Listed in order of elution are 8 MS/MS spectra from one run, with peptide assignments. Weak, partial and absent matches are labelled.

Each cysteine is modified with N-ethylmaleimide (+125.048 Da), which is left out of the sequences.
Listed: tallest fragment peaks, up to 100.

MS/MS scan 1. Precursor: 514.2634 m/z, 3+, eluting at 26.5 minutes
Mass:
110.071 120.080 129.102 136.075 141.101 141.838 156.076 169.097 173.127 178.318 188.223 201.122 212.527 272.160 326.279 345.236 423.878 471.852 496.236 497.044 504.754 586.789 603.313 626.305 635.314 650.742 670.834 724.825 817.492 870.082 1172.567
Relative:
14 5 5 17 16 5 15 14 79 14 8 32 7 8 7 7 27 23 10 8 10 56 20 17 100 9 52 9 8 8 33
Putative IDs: {"TVAPPGTSQM[+15.9949]LHASK": 0.60, "another sequence or form": 0.40}
Observed mass: 1539.768 Da
Identified fragments: immonium H at 110.071 | y1-H2O at 129.102 | AP-CO internal at 141.101 | AP internal at 169.097 | a2 at 173.127 | b2 at 201.122 | b3 at 272.160 | y12+++ at 423.878 | y11++ at 586.789 | y12-CH4SO++ at 603.313 | y12-H2O++ at 626.305 | y12++ at 635.314 | y13++ at 670.834 | y11 at 1172.567

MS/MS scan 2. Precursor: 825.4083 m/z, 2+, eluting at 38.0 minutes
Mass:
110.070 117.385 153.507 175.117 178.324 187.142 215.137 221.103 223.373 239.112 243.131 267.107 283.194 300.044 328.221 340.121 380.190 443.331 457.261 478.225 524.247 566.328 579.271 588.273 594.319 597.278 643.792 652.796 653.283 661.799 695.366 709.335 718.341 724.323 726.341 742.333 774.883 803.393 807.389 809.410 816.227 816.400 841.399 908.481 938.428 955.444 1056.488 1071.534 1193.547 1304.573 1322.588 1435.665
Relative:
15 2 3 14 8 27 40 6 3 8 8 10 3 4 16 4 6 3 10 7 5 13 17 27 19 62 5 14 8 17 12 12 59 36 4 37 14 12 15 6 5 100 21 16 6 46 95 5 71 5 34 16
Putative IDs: {"TLLEHTNVYTSSER": 0.99}
Calculated mass: 1648.8057 Da; Observed mass: 1648.802 Da
Identified fragments: immonium H at 110.070 | y1 at 175.117 | a2 at 187.142 | b2 at 215.137 | HT-H2O internal at 221.103 | HT internal at 239.112 | LE internal at 243.131 | EH internal at 267.107 | b3 at 328.221 | LEH internal at 380.190 | b4 at 457.261 | y4 at 478.225 | a5 at 566.328 | y5 at 579.271 | y10-H2O++ at 588.273 | b5 at 594.319 | y10++ at 597.278 | y11-H2O++ at 652.796 | y11-NH3++ at 653.283 | y11++ at 661.799 | b6 at 695.366 | y12-H2O++ at 709.335 | y12++ at 718.341 | y6-H2O at 724.323 | y6 at 742.333 | y13++ at 774.883 | b7 at 809.410 | prec-H2O++ at 816.400 | y7 at 841.399 | b8 at 908.481 | y8 at 955.444 | y9 at 1056.488 | b9 at 1071.534 | y10 at 1193.547 | y11-H2O at 1304.573 | y11 at 1322.588 | y12 at 1435.665

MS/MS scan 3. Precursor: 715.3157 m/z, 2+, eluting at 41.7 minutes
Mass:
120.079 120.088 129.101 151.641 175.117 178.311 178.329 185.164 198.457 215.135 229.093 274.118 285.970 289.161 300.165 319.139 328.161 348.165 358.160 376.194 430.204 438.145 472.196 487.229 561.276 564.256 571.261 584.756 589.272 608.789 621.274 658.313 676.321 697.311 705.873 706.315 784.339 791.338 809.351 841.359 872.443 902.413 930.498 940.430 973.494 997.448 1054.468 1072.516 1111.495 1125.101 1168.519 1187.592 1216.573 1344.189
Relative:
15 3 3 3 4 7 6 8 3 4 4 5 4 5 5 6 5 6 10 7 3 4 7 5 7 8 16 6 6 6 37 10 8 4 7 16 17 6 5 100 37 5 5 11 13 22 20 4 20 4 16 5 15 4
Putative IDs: {"GGFGGGGVGYGGMSGGR": 0.99}
Calculated mass: 1428.6204 Da; Observed mass: 1428.617 Da
Identified fragments: immonium F at 120.079 | y1 at 175.117 | GGGG internal at 229.093 | y3 at 289.161 | b4 at 319.139 | y4 at 376.194 | b7-H2O at 472.196 | a8 at 561.276 | y6 at 564.256 | b8-H2O at 571.261 | y14++ at 584.756 | b8 at 589.272 | y7 at 621.274 | prec-H2O++ at 706.315 | y8 at 784.339 | b10-H2O at 791.338 | b10 at 809.351 | y9 at 841.359 | y10 at 940.430 | y11 at 997.448 | y12 at 1054.468 | y13 at 1111.495 | y14 at 1168.519
Probably co-isolated: IEDVTPVPTDSTR [z=2] - b3 at 358.160 | y6 at 676.321 | y8 at 872.443 | y9 at 973.494 | y11 at 1187.592

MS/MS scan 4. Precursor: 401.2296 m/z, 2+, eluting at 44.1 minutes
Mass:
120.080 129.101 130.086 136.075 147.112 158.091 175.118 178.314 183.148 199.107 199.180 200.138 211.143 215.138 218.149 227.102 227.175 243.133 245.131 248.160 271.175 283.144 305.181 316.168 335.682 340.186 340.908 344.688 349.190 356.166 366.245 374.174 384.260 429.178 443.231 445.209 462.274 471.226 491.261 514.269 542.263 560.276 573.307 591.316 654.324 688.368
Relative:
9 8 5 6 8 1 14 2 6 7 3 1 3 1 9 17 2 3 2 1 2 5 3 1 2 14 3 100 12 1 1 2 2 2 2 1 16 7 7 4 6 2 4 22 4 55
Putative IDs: {"LPEIMAK": 0.99}
Calculated mass: 800.4466 Da; Observed mass: 800.445 Da
Identified fragments: y1-H2O at 129.101 | y1-NH3 at 130.086 | y1 at 147.112 | a2 at 183.148 | PE-CO internal at 199.107 | y2-H2O at 200.138 | b2 at 211.143 | EI-CO internal at 215.138 | y2 at 218.149 | PE internal at 227.102 | EI internal at 243.133 | IM internal at 245.131 | IMA internal at 316.168 | y6-H2O++ at 335.682 | b3 at 340.186 | y6++ at 344.688 | y3 at 349.190 | EIM internal at 374.174 | EIMA internal at 445.209 | y4 at 462.274 | PEIM internal at 471.226 | PEIMA internal at 542.263 | y5-H2O at 573.307 | y5 at 591.316 | y6 at 688.368

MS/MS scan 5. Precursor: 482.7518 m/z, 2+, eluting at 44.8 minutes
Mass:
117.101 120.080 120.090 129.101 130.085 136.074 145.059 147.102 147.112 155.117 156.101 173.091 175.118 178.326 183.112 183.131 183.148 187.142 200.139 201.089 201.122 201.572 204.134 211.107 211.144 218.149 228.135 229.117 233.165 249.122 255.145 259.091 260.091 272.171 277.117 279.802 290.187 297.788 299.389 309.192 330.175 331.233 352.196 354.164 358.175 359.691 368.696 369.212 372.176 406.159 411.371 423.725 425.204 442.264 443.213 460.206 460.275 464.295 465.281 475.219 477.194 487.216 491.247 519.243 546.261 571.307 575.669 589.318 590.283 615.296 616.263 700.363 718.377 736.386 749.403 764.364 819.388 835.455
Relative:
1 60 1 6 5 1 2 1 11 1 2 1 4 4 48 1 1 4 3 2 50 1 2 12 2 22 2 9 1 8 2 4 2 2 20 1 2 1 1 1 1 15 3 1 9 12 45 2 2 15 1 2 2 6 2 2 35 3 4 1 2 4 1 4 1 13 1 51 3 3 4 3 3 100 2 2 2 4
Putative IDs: {"EVFEEIAK": 0.99}
Calculated mass: 963.4913 Da; Observed mass: 963.489 Da
Identified fragments: immonium F at 120.080 | y1-H2O at 129.101 | y1-NH3 at 130.085 | y1 at 147.112 | y2-H2O at 200.139 | a2 at 201.122 | b2-H2O at 211.107 | y2 at 218.149 | b2 at 229.117 | FE-CO internal at 249.122 | EE internal at 259.091 | FE internal at 277.117 | y3 at 331.233 | EEI-H2O internal at 354.164 | b3-H2O at 358.175 | y6-H2O++ at 359.691 | y6++ at 368.696 | EEI internal at 372.176 | FEE internal at 406.159 | y4-H2O at 442.264 | EEIA internal at 443.213 | y4 at 460.275 | b4-H2O at 487.216 | FEEI internal at 519.243 | y5-H2O at 571.307 | y5 at 589.318 | b5-H2O at 616.263 | y6-H2O at 718.377 | y6 at 736.386 | y7 at 835.455

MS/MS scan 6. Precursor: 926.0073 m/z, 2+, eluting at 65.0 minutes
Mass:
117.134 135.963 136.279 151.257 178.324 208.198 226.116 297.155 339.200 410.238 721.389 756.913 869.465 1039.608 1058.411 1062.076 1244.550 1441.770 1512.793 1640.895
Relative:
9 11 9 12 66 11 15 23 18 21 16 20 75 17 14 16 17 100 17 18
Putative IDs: {"IPQAPASFSNIQSLHLK": 0.90}
Calculated mass: 1850.0050 Da; Observed mass: 1850.000 Da
Identified fragments: PQ internal at 226.116 | PQA internal at 297.155 | b3 at 339.200 | b4 at 410.238 | y13++ at 721.389 | y14++ at 756.913 | y16++ at 869.465 | y13 at 1441.770 | y14 at 1512.793

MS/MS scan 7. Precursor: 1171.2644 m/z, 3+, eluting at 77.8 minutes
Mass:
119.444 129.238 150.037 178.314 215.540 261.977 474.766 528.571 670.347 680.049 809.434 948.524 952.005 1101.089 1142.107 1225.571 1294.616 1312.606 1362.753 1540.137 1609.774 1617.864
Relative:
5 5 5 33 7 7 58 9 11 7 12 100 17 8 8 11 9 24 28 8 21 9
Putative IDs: {"AVHTPSESAMTLSPSLPTSPASPGFIPPSPAPVAGR": 0.60, "another sequence or form": 0.40}
Observed mass: 3510.771 Da
Identified fragments: y10++ at 474.766 | y17++ at 809.434 | y10 at 948.524 | y20++ at 952.005 | b12 at 1225.571 | b13-H2O at 1294.616 | b13 at 1312.606 | y14 at 1362.753 | b16 at 1609.774 | y17 at 1617.864

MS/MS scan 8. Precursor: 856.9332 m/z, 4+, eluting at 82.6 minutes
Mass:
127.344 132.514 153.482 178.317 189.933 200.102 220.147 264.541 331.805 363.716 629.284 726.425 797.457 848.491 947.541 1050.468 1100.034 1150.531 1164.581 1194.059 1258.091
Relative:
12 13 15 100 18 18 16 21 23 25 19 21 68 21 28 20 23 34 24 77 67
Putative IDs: {"RVVSAVGGAIQSTVSDLRPEHLGTCDVFEEK": 0.60, "another sequence or form": 0.40}
Observed mass: 3423.704 Da
Identified fragments: b8++ at 363.716 | b8 at 726.425 | b9 at 797.457 | b19++ at 947.541 | y18++ at 1100.034 | y19++ at 1150.531 | y20++ at 1194.059 | y21++ at 1258.091

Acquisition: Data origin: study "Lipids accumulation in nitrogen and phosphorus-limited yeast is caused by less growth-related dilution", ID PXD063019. Species in the dataset: Yarrowia lipolytica and Rhodotorula toruloides. Sample details: strain: IFO0880; material: cells; method: label-free data-dependent acquisition, Orbitrap Fusion Lumos. Proteolytic enzyme: trypsin. Fragmentation = HCD.